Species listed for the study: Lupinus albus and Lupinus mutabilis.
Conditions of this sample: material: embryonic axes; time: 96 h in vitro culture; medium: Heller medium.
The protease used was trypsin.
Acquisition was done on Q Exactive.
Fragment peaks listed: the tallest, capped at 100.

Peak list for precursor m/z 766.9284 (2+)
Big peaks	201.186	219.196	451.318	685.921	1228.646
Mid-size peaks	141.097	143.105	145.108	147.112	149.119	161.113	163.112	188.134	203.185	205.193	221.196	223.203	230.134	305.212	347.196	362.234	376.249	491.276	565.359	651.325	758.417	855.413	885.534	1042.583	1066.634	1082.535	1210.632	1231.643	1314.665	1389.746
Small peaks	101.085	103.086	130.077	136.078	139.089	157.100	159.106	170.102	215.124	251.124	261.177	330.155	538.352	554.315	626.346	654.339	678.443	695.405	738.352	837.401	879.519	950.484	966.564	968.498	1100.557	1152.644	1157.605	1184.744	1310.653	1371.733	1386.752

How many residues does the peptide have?
Length: 8 residues.

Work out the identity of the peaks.
451.32: y(1) +K(+304.21)
565.36: y(2) +N
678.44: y(3) +I
879.52: y(5) +NS
1042.58: y(6) +Y
1157.61: y(7) +D
376.25: b(1) +(+304.21)-A
491.28: b(2) +D
654.34: b(3) +Y
855.41: b(5) +NS
968.50: b(6) +I
1082.54: b(7) +N
837.40: b(5)-H2O
950.48: b(6)-H2O
626.35: a(3)
758.42: parent-NH3++
305.21: tag ion

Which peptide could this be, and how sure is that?
(+304.21)-ADYNSINK(+304.21)
P(correct): 0.99

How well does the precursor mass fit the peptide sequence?
The calculated m/z is 766.9301, so the error is -2.2 ppm.

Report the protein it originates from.
Carboxypeptidase (Lalb_Chr24g0394871, A0A6A4MPQ2, Lupinus albus), residues 291 to 298; number of other genes with the same peptide: 1.

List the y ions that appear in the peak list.
y1, y2, y3, y5, y6 and y7.

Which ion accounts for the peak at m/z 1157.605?
m/z 1157.605 is assigned as y(7), that is, the last 7 residues (DYNSINK), charge 1+.